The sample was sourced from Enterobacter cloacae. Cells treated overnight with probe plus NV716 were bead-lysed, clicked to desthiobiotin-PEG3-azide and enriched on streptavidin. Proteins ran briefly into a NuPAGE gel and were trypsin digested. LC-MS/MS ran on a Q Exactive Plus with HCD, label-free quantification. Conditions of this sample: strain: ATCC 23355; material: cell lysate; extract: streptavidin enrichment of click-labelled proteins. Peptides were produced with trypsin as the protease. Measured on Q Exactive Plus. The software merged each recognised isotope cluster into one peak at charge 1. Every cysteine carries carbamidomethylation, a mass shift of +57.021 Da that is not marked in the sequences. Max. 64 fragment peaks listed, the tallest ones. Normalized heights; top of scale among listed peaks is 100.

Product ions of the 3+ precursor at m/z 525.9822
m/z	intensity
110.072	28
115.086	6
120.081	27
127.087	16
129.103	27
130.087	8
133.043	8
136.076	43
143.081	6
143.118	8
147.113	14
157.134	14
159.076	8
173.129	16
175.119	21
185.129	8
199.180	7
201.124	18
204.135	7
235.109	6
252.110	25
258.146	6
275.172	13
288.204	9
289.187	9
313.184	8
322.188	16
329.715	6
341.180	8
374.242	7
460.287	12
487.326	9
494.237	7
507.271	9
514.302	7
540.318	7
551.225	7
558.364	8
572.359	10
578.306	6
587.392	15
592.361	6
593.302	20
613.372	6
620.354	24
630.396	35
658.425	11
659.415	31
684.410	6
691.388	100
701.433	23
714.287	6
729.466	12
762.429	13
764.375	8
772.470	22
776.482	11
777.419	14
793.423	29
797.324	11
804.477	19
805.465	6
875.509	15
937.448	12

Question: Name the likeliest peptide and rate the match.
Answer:
1) AIQHGLAIAAGIK[Carbamyl]AAK [highly likely, 90%]

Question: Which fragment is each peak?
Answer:
* 147.113 = y1
* 289.187 = y3
* 460.287 = y4
* 630.396 = y6
* 701.433 = y7
* 772.470 = y8
* 185.129 = b2
* 313.184 = b3
* 507.271 = b5
* 620.354 = b6
* 691.388 = b7
* 804.477 = b8
* 875.509 = b9
* 129.103 = y1-H2O
* 130.087 = y1-NH3
* 201.124 = y2-NH3
* 613.372 = y6-NH3
* 684.410 = y7-NH3
* 157.134 = a2
* 592.361 = a6
* 776.482 = a8
* 115.086 = int AA-CO
* 143.081 = int AA
* 110.072 = immonium H

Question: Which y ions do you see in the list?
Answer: y1, y3, y4, y6, y7 and y8.